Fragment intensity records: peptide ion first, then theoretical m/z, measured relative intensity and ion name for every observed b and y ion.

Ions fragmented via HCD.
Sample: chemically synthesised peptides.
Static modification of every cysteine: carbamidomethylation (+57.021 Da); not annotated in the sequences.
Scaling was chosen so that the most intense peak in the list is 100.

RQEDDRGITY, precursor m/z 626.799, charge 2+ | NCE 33
182.081	24	y1
283.129	43	y2
285.167	5	b2
400.686	29	b6(2+)
414.210	12	b3
429.197	15	b7(2+)
485.739	15	b8(2+)
529.237	100	b4
536.263	27	b9(2+)
609.336	42	y5
644.263	48	b5
724.362	82	y6
839.389	13	y7
968.432	13	y8
1096.491	17	y9

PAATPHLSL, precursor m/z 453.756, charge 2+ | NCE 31
110.071	39	immonium H
132.102	15	y1
169.097	44	b2
219.134	25	y2
240.134	18	b3
288.150	100	b6(2+)
341.182	11	b4
344.692	19	b7(2+)
388.208	11	b8(2+)
438.235	23	b5
469.277	15	y4
566.330	47	y5
575.294	30	b6
667.377	8	y6
738.414	7	y7
809.452	29	y8

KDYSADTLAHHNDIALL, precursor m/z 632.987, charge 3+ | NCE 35
132.102	26	y1
244.129	10	b2
245.186	26	y2
407.193	5	b3
494.225	2	b4
565.262	4	b5
620.291	4	b11(2+)
677.313	9	b12(2+)
680.289	10	b6
734.826	100	b13(2+)
781.336	4	b7
791.368	27	b14(2+)
826.887	34	b15(2+)
883.429	2	b16(2+)
894.420	3	b8
965.457	5	b9
1102.516	9	b10

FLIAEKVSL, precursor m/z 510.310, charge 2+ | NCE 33
132.102	8	y1
219.134	11	y2
261.160	100	b2
318.202	2	y3
374.244	7	b3
380.234	4	y7(2+)
445.281	1	b4
446.297	25	y4
574.324	2	b5
575.340	26	y5
646.377	68	y6
702.419	1	b6
759.461	50	y7
801.487	4	b7
872.545	5	y8
888.519	1	b8

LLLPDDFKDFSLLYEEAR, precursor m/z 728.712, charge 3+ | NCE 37
175.119	14	y1
227.175	100	b2
246.156	28	y2
340.259	4	b3
375.199	16	y3
504.241	21	y4
667.305	53	y5
685.851	5	y11(2+)
759.385	3	y12(2+)
780.389	34	y6
816.899	2	y13(2+)
874.412	2	y14(2+)
893.473	15	y7
922.939	11	y15(2+)
979.481	3	y16(2+)
980.505	27	y8
1127.573	29	y9
1242.600	41	y10
1370.695	14	y11
1517.763	5	y12
1632.790	2	y13
1747.817	2	y14

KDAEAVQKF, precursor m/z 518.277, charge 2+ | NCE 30
166.086	28	y1
244.129	18	b2
294.181	85	y2
315.166	13	b3
422.240	23	y3
444.209	18	b4
515.246	36	b5
521.308	15	y4
592.345	21	y5
614.314	95	b6
721.388	10	y6
742.373	100	b7
792.425	41	y7
870.468	13	b8
907.452	64	y8

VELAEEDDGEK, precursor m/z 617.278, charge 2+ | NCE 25
147.113	4	y1
229.118	100	b2
276.155	1	y2
333.177	6	y3
342.202	24	b3
413.239	8	b4
446.680	1	y8(2+)
448.204	4	y4
503.222	21	y9(2+)
542.282	3	b5
563.231	7	y5
567.743	4	y10(2+)
692.273	18	y6
821.316	40	y7
892.353	68	y8
1005.437	97	y9
1134.480	12	y10

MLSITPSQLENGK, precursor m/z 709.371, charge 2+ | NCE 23
147.113	1	y1
204.134	3	y2
245.132	40	b2
318.177	4	y3
332.164	22	b3
436.727	4	y8(2+)
445.248	10	b4
447.220	3	y4
487.251	7	y9(2+)
546.296	30	b5
560.304	3	y5
587.309	10	y11(2+)
643.851	2	y12(2+)
775.394	3	y7
872.447	100	y8
973.495	58	y9
1086.579	11	y10
1100.566	1	b10
1173.611	36	y11

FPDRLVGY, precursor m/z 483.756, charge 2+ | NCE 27
182.081	32	y1
239.103	33	y2
245.128	5	b2
315.174	2	b5(2+)
338.171	3	y3
364.708	6	b6(2+)
393.219	4	b7(2+)
410.222	100	y7(2+)
451.255	1	y4
516.257	3	b4
607.356	4	y5
629.341	9	b5
722.383	31	y6
728.409	32	b6
785.430	18	b7
819.436	60	y7

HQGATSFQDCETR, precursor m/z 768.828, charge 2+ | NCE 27
266.125	49	b2
276.167	11	y2
394.183	10	b4
565.240	14	y4
680.267	8	y5
700.299	32	y12(2+)
955.394	11	y7
972.417	8	b9
1042.426	16	y8
1143.474	21	y9
1214.511	10	y10
1261.490	10	b11
1271.532	100	y11
1399.591	22	y12

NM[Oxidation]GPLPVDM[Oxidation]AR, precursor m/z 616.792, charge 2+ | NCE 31
175.119	3	y1
246.156	2	y2
262.086	55	b2
319.107	11	b3
352.673	18	y6(2+)
393.191	8	y3
416.160	1	b4
457.742	5	y8(2+)
486.253	3	y9(2+)
508.218	9	y4
529.244	5	b5
559.770	3	y10(2+)
607.287	4	y5
704.340	100	y6
817.424	5	y7
914.476	29	y8
971.498	49	y9

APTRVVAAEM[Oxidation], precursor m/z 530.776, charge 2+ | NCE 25
166.053	89	y1
169.097	3	b2
295.096	30	y2
348.214	3	b7(2+)
366.133	24	y3
383.732	4	b8(2+)
426.246	3	b4
437.170	27	y4
448.253	9	b9(2+)
495.258	14	y9(2+)
525.314	7	b5
536.238	4	y5
624.383	54	b6
635.307	1	y6
695.420	51	b7
766.457	77	b8
791.408	1	y7
892.456	7	y8
895.500	100	b9
989.508	1	y9

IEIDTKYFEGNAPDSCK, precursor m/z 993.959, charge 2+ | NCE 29
147.113	8	y1
243.134	79	b2
307.143	19	y2
356.218	9	b3
394.175	47	y3
471.245	15	b4
509.202	7	y4
572.293	17	b5
606.255	100	y5
677.292	33	y6
700.388	9	b6
708.317	11	y12(2+)
758.840	42	y13(2+)
791.335	8	y7
816.354	19	y14(2+)
848.357	50	y8
863.451	27	b7
872.896	43	y15(2+)
937.417	13	y16(2+)
977.399	33	y9
1010.519	12	b8
1124.468	72	y10
1139.562	16	b9
1287.531	79	y11
1310.626	6	b11
1381.663	17	b12
1415.626	19	y12
1516.674	15	y13
1593.743	8	b14
1631.701	17	y14
1744.785	6	y15